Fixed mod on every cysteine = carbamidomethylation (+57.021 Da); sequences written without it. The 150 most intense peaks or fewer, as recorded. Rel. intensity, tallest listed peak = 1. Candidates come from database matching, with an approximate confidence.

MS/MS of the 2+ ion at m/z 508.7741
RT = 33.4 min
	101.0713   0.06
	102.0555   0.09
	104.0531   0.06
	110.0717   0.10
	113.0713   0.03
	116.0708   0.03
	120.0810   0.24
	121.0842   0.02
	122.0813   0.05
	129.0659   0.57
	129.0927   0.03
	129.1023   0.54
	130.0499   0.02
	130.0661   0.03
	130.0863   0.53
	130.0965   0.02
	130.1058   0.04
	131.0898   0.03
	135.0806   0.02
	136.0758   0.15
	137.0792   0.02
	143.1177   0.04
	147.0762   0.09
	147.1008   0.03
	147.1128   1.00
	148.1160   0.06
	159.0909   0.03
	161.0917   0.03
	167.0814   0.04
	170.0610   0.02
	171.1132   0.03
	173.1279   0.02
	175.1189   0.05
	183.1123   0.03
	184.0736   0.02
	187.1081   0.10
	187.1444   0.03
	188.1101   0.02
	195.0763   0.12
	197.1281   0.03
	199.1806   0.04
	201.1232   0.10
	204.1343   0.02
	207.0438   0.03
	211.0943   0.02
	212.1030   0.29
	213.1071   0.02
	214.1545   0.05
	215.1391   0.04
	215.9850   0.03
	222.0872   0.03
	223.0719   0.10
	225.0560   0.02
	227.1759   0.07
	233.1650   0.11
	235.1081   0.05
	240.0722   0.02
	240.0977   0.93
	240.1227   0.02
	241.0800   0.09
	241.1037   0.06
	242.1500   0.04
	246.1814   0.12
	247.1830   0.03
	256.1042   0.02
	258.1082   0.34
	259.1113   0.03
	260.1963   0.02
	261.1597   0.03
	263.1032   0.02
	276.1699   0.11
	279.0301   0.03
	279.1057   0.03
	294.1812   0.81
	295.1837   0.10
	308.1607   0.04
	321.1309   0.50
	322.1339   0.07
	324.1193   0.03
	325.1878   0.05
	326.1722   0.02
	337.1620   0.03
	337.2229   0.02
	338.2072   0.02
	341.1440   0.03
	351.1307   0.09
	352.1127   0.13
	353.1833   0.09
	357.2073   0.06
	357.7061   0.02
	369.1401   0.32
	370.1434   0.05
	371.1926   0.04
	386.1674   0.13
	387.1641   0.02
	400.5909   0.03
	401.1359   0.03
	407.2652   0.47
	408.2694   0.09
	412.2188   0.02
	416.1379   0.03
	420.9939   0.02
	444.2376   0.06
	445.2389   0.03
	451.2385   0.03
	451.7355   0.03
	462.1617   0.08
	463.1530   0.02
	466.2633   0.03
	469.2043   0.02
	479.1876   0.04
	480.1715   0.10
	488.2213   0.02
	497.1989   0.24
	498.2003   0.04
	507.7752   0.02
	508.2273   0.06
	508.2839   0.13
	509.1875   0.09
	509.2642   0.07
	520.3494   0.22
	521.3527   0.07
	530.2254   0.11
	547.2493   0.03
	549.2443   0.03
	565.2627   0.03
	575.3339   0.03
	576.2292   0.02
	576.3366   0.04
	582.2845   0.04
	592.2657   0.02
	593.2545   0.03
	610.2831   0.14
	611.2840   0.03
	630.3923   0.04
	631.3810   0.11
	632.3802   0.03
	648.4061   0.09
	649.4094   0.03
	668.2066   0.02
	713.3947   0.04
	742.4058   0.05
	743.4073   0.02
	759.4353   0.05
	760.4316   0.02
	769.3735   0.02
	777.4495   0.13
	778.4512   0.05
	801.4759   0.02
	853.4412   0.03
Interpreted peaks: immonium Q 101.0713, immonium E 102.0555, immonium F 120.0810, immonium F 13C 121.0842, y1-18 129.1023, y1-17 130.0863, y1-17 13C 131.0898, y1 147.1128, y1 13C 148.1160, internal IL-28 199.1806, a2 212.1030, a2 13C 213.1071, internal QI-28 214.1545, b2-18 222.0872, b2-17 223.0719, internal IL 227.1759, internal LF-28 233.1650, b2 240.0977, b2 13C 241.1037, internal QI 242.1500, internal QE 258.1082, internal QE 13C 259.1113, internal LF 261.1597, y2-18 276.1699, y2 294.1812, y2 13C 295.1837, a3 341.1440, b3-18 351.1307, b3-17 352.1127, internal EQI-18 353.1833, b3 369.1401, b3 13C 370.1434, internal EQI 371.1926, internal QEQ 386.1674, y3 407.2652, y3 13C 408.2694, a4 469.2043, b4-18 479.1876, b4-17 480.1715, b4 497.1989, b4 13C 498.2003, y4 520.3494, y4 13C 521.3527, a5 582.2845, b5-17 593.2545, b5 610.2831, b5 13C 611.2840, y5-17 631.3810, y5-17 13C 632.3802, y5 648.4061, y5 13C 649.4094, y6-18 759.4353, y6-18 13C 760.4316, y6 777.4495, y6 13C 778.4512
Likeliest peptide: [Gln->pyro-Glu]-QQEQILFK - 99%
Modified residues: cyclisation to pyroglutamate on the N-terminus | Formula: C47H73N11O14 | Share of listed intensity explained: 64% | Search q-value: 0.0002 | Measured neutral mass: 1015.534 Da | Residues whose order the peaks leave open: Q1-Q2

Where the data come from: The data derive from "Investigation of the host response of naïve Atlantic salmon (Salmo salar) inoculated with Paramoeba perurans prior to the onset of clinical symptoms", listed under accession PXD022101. Sample: Salmo salar. Sample details: material: blood serum. Proteolysis: trypsin. Peptides were fragmented with HCD and the spectra were recorded on Q Exactive.